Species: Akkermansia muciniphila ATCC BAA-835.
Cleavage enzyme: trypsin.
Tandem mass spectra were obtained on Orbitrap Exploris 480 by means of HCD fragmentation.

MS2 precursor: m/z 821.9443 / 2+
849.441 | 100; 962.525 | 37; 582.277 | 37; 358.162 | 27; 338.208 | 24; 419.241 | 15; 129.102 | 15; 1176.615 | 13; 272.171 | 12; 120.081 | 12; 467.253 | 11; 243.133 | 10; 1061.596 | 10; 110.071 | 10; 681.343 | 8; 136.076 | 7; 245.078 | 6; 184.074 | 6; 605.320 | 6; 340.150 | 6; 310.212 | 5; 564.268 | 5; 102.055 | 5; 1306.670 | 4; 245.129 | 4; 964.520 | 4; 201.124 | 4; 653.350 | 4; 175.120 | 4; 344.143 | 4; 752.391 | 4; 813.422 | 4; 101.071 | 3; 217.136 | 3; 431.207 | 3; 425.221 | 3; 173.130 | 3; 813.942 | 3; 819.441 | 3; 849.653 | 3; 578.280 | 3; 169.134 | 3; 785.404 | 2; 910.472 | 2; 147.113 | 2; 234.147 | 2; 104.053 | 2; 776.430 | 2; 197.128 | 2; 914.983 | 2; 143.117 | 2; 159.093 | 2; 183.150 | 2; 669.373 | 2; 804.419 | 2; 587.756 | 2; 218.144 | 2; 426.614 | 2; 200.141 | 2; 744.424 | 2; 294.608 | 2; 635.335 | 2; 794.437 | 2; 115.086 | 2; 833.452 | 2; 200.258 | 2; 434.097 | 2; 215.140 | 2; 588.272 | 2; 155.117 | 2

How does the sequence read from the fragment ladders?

Neutral precursor mass: 1641.874 Da, from m/z 821.9443 at charge 2+.

y ions read from the C-terminal end; the starting point is water plus a proton (19.018):
y1 175.120: +156.102 = R
y2 272.171: +97.051 = P
y3 419.241: +147.070 = F
y4 605.320: +186.079 = W
y5 752.391: +147.071 = F
y6 849.441: +97.050 = P
y7 962.525: +113.084 = L/I
y8 1061.596: +99.071 = V
y9 1176.615: +115.019 = D
Going from the last y ion to the whole peptide (MH+): 466.27 = a stretch of undetermined residues

b-ion series, N-terminus onward, starting at 1.007 (a proton):
b ion 338.208: +337.201 = a stretch of undetermined residues
b ion 467.253: +129.045 = E
b ion 582.277: +115.024 = D
b ion 681.343: +99.066 = V
b ion 794.437: +113.094 = L/I

These singly charged ions give only part of the sequence: (337.201 Da)EDVLPFWFPR. L = Leu or Ile.

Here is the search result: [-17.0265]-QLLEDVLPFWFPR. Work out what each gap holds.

Gap 337.201 -> [-17.0265]-QLL (337.200)
Total: 1641.856 Da calculated, 1641.874 Da from the precursor.

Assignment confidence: 90%
Peak assignments: {"101.071": "imm(Q)", "102.055": "imm(E)", "120.081": "imm(F)", "159.093": "imm(W)", "175.120": "y1", "197.128": "a2", "215.140": "internal-LE-CO", "217.136": "internal-PF-CO", "243.133": "internal-LE", "245.078": "internal-ED", "245.129": "internal-PF", "272.171": "y2", "310.212": "a3", "338.208": "b3", "340.150": "internal-LED-H2O", "344.143": "internal-EDV", "358.162": "internal-LED", "419.241": "y3", "425.221": "y6²⁺", "431.207": "internal-PFW", "467.253": "b4", "564.268": "b5-H2O", "578.280": "internal-PFWF", "582.277": "b5", "605.320": "y4", "653.350": "a6", "681.343": "b6", "752.391": "y5", "776.430": "b7-H2O", "794.437": "b7", "813.422": "precursor-NH3²⁺", "849.441": "y6", "962.525": "y7", "1061.596": "y8", "1176.615": "y9"}